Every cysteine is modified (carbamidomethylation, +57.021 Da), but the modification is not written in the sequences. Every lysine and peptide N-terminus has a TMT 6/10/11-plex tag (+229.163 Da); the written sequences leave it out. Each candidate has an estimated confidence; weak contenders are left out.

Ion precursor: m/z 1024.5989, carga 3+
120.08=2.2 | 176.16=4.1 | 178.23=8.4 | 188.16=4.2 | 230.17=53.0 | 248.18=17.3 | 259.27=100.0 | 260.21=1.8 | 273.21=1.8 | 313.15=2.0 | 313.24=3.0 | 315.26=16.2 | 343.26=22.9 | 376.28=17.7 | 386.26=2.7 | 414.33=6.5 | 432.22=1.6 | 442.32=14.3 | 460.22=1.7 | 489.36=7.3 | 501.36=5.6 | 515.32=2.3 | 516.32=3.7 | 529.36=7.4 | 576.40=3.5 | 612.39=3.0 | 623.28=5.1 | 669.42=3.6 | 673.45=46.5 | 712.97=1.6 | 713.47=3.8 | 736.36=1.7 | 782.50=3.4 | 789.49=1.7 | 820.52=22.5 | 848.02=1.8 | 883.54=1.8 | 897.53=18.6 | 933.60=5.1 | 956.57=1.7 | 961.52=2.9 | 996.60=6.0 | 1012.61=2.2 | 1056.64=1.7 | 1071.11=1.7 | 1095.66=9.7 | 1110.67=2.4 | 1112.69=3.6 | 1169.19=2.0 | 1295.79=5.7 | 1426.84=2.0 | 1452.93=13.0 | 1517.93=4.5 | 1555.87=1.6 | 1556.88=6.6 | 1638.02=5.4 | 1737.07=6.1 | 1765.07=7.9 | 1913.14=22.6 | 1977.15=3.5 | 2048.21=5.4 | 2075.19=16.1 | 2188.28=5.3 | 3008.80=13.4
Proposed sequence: LVSM[+15.9949]GLDVVKPSGAFYIFPSIK (prob. 0.99)
Modifications: oxidation on M4
Formula: C137[13C]12H238N27[15N]3O36S
Theoretical neutral mass: 3070.7749 Da
Mass error: -0.0 ppm
Protein's organism: Bacillus subtilis
Neutral mass: 3070.775 Da
Ion assignments: y1 376.28; y2 489.36; y3 576.40; y4 673.45; y5 820.52; y6 933.60; y12 1555.87; y13 1913.14; b1 343.26; b2 442.32; b3 529.36; b7 961.52; b4-64 612.39; b5-64 669.42; b6-64 782.50; b7-64 897.53; b8-64 996.60; b9-64 1095.66; b10-64 1452.93; b14-64 1765.07; b16-64 2075.19; b17-64 2188.28; a1 315.26; a2 414.33; a3 501.36; int PSGA 313.15; int PSGAF 460.22; int PSGAFY 623.28; imm(F) 120.08; whole tag 230.17

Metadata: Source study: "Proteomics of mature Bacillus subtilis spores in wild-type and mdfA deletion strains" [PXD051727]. The sample under study is from Bacillus subtilis PY79. Recorded for this sample: strain: PY79; material: mature spores; extract: high pH reversed-phase peptide fraction; fraction: 8. Proteins were cut into peptides with trypsin. The experiment used Orbitrap Fusion as its mass spectrometer.